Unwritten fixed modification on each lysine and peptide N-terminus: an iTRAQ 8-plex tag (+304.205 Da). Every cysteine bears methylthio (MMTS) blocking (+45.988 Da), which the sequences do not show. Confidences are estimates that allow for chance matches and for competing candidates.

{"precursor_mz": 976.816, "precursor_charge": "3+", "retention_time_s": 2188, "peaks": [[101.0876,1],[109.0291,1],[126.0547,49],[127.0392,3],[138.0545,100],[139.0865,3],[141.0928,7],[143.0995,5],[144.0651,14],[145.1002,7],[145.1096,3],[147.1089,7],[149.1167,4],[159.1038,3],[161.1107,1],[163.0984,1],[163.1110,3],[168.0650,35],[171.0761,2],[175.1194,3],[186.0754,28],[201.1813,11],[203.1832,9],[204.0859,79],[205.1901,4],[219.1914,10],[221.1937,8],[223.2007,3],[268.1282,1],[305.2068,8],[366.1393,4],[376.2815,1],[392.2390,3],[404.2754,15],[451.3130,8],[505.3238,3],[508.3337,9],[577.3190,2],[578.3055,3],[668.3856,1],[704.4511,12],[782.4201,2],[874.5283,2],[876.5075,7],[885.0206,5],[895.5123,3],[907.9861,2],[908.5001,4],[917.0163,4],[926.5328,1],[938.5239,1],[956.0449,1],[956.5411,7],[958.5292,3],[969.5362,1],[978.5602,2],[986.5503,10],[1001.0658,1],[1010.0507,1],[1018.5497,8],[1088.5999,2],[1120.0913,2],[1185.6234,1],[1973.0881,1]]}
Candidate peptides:
- VTYN(HexNAc3Hex3)LSM(ox)PVGK: good
Bond coverage: 8 of 10 | Order not fixed by the main ion series: S6-M7, P8-V9
Identified fragments: 138.0545: ox HexNAc fragment, 204.0859: ox HexNAc, 168.0650: ox HexNAc-2H2O, 186.0754: ox HexNAc-H2O, 404.2754: b1, 144.0651: ox HexNAc fragment, 704.4511: y4, 508.3337: y2, 451.3130: y1, 305.2068: whole tag, 1018.5497: Y1++, 917.0163: Y0++, 366.1393: ox HexHexNAc, 505.3238: b2, 895.5123: b5, 1120.0913: Y2++, 782.4201: b4, 668.3856: b3, 376.2815: a1, 938.5239: y6

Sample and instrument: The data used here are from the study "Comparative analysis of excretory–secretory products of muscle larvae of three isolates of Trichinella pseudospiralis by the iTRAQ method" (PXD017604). Sample organism: Trichinella pseudospiralis. Conditions of this sample: material: excretory-secretory products of muscle larvae; time: muscle larva stage; isolates mixed: USA, Australia, Russia (2 channels each). The peptides result from digestion with trypsin. Which instrument? Q Exactive.